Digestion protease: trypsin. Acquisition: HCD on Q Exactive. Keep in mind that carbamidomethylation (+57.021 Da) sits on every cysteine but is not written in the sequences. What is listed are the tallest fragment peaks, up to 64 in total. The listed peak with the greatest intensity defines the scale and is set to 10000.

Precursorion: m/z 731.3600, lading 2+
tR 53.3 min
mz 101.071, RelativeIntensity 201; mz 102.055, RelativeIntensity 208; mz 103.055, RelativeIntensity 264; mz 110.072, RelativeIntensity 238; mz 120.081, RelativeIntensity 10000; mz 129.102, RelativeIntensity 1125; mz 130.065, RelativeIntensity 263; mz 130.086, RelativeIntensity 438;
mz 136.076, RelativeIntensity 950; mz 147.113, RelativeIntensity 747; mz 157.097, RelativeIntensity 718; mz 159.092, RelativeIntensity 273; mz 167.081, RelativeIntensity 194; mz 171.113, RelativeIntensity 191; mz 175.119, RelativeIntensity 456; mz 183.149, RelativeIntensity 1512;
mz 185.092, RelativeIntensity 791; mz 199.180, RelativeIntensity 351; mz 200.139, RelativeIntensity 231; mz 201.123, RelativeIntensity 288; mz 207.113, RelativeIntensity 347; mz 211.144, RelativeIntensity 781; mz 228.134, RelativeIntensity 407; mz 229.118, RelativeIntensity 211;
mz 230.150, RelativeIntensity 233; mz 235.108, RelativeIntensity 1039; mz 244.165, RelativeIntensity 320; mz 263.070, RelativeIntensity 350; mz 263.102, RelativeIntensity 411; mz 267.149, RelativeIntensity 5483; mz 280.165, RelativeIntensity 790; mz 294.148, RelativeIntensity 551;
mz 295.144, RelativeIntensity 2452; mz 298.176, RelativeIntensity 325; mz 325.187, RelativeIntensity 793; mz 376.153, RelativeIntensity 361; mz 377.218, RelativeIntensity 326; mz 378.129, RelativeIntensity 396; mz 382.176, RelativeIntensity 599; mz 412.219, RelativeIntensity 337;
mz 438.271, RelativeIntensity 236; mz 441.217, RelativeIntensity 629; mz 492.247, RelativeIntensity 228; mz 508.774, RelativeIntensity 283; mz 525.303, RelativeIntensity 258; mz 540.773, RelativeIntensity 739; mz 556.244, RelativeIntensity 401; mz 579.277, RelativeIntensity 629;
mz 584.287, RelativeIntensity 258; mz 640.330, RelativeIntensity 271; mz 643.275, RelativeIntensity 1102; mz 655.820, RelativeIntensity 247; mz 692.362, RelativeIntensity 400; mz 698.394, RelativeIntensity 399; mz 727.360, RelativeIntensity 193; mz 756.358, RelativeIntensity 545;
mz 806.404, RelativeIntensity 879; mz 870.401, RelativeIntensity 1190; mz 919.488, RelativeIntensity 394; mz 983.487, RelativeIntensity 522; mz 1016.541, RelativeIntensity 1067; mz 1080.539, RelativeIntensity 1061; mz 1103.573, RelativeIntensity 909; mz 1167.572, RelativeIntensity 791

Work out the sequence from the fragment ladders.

Precursor: m/z 731.3600; charge: 2+; neutral mass: 1460.705 Da.

In the y series, reading runs from the C-terminus and begins at water plus a proton (19.018):
y1 147.113: +128.095 = K
y2 294.148: +147.035 = M(+15.99)
y3 441.217: +147.069 = F
y4 556.244: +115.027 = D
y5 643.275: +87.031 = S
y6 756.358: +113.083 = L/I
y7 870.401: +114.043 = N
y8 983.487: +113.086 = L/I
y9 1080.539: +97.052 = P
y10 1167.572: +87.033 = S
Subtract the last y ion from the whole peptide (MH+): 294.14 = perhaps F + F

The b ladder begins at 1.007 (a proton) and is read from the N-terminus:
b2 295.144: +294.137 = perhaps F + F
b3 382.176: +87.032 = S

The steps fix (294.137 Da)SPLNLSDFM(+15.99)K, where a mass stands for residues that they leave open. Any L could be I.

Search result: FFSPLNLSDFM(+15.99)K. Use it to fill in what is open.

FF accounts for the 294.137 gap (calc. 294.137).
Its calculated mass is 1460.701 Da, and the precursor gives 1460.705.

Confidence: 99%
Ion assignments:
| m/z | ion |
|---|---|
| 147.113 | y1 |
| 294.148 | y2 |
| 441.217 | y3 |
| 556.244 | y4 |
| 643.275 | y5 |
| 756.358 | y6 |
| 870.401 | y7 |
| 983.487 | y8 |
| 492.247 | y8^2 |
| 1080.539 | y9 |
| 540.773 | y9^2 |
| 1167.572 | y10 |
| 584.287 | y10^2 |
| 295.144 | b2 |
| 382.176 | b3 |
| 129.102 | y1-18 |
| 130.086 | y1-17 |
| 230.150 | y2-64 |
| 377.218 | y3-64 |
| 579.277 | y5-64 |
| 692.362 | y6-64 |
| 806.404 | y7-64 |
| 919.488 | y8-64 |
| 1016.541 | y9-64 |
| 508.774 | y9-64^2 |
| 1103.573 | y10-64 |
| 267.149 | a2 |
| 157.097 | SP-28 internal |
| 167.081 | SP-18 internal |
| 183.149 | PL-28 internal |
| 185.092 | SP internal |
| 200.139 | LN-28 internal |
| 201.123 | LS internal |
| 207.113 | FS-28 internal |
| 211.144 | PL internal |
| 228.134 | LN internal |
| 235.108 | FS internal |
| 263.102 | DF internal |
| 280.165 | SPL-18 internal |
| 298.176 | SPL internal |
| 325.187 | PLN internal |
| 412.219 | SPLN internal |
| 438.271 | PLNL internal |
| 525.303 | PLNLS internal |
| 640.330 | PLNLSD internal |
| 120.081 | Imm-F |